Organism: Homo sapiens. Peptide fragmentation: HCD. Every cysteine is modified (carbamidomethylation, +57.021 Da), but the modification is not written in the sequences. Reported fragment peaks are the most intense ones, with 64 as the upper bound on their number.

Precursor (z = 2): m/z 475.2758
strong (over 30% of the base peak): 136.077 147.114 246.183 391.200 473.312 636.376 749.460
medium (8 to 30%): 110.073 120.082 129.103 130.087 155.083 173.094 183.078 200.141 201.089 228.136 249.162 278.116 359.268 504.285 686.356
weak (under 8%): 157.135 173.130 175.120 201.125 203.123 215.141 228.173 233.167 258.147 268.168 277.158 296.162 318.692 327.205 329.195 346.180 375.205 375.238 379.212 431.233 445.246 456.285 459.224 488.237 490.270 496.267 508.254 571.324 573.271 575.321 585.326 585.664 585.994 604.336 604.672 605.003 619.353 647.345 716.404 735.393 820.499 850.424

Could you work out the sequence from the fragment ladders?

The precursor's neutral mass is 948.537 Da, given m/z 475.2758 and charge 2+.

The y ladder begins at 19.018 (water plus a proton) and is read from the C-terminus:
y1 147.114: +128.096 = K
y2 246.183: +99.069 = V
y3 359.268: +113.085 = L/I
y4 473.312: +114.044 = N
y5 636.376: +163.064 = Y
y6 749.460: +113.084 = L/I
y7 820.499: +71.039 = A
MH+ exceeds the last y ion by 129.05, corresponding to E

EALYNIVK, calculated mass 948.528 Da, is the peptide that was matched. The mass differences alone cannot distinguish L from I.

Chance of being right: 99%
Explained peaks: y1-H2O at 129.103, y1-NH3 at 130.087, Imm-Y at 136.077, y1 at 147.114, a2 at 173.094, b2-H2O at 183.078, internal NI-CO at 200.141, b2 at 201.089, internal NI at 228.136, y2-H2O at 228.173, y2 at 246.183, internal LY-CO at 249.162, internal LY at 277.158, internal YN at 278.116, b3-H2O at 296.162, y5++ at 318.692, internal NIV at 327.205, y3 at 359.268, y6++ at 375.238, internal LYN at 391.200, y4-NH3 at 456.285, b4-H2O at 459.224, y4 at 473.312, internal YNIV at 490.270, internal LYNI at 504.285, b5-H2O at 573.271, y5-NH3 at 619.353, y5 at 636.376, b6-H2O at 686.356, y6 at 749.460, y7 at 820.499